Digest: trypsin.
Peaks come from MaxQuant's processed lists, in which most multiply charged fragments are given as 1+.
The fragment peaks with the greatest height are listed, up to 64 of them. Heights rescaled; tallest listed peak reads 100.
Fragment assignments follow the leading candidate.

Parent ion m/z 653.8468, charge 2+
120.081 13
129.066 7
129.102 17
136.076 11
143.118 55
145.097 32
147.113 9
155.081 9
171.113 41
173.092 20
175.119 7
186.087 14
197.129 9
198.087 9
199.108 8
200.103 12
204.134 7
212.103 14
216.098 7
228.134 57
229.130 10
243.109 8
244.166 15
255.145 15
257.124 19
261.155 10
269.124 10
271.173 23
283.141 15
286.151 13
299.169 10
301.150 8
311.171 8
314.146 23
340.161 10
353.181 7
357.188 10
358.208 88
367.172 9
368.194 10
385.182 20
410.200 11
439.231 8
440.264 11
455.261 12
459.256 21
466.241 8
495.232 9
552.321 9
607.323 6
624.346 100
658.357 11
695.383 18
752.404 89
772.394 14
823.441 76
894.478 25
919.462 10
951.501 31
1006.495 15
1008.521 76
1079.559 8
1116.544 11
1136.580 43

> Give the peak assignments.
y1 at 175.119; y4 at 440.264; y6 at 624.346; y7 at 695.383; y8 at 752.404; y9 at 823.441; y10 at 894.478; y11 at 951.501; y12 at 1008.521; y13 at 1079.559; y14 at 1136.580; b2 at 171.113; b3 at 228.134; b4 at 299.169; y2-NH3 at 255.145; y6-NH3 at 607.323; y8-NH3²⁺ at 368.194; y10-NH3²⁺ at 439.231; b7-H2O at 466.241; a2 at 143.118; internal-GA at 129.066; internal-GAG at 186.087; internal-GAA at 200.103; internal-GAGG at 243.109; internal-AGGA at 257.124; internal-APSP at 353.181

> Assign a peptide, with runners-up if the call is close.
  AVGAGGAAGAPSPAPR, probability 99%

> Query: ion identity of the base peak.
m/z 624.346: y6, the last 6 residues (PSPAPR), charge 1+.

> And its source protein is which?
Bromodomain-containing protein 3 isoform X1 (LOC118262292, A0A9R0EEM2, Spodoptera frugiperda), residues 191 to 206; number of other genes with the same peptide: 1.

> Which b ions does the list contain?
b2, b3 and b4.

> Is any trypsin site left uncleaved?
Count: 0.